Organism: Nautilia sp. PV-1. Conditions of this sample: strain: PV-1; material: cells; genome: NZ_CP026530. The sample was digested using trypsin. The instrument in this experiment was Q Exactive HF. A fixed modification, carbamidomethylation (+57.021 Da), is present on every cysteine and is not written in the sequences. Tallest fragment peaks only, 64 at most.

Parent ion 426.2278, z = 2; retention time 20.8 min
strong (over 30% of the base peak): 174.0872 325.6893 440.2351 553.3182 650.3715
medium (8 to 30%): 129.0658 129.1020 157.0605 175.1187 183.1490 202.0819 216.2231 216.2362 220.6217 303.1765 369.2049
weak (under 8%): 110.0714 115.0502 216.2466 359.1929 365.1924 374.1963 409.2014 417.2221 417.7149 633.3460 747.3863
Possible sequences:
1. NSPLHQR	99%
Molecular formula: C35H58N14O11
Theoretical neutral mass: 850.4409 Da
Precursor mass error: +0.1 ppm
Intensity explained: 70%
Residues whose order the peaks leave open: none
Ions assigned: [(175.12, "y1 +R"), (303.18, "y2 +Q"), (440.24, "y3 +H"), (553.32, "y4 +L"), (650.37, "y5 +P"), (325.69, "y5^2"), (369.20, "y6^2 +S"), (202.08, "b2 +NS"), (633.35, "y5-NH3"), (174.09, "a2"), (417.22, "precursor-H2O^2"), (417.71, "precursor-NH3^2"), (110.07, "imm H")]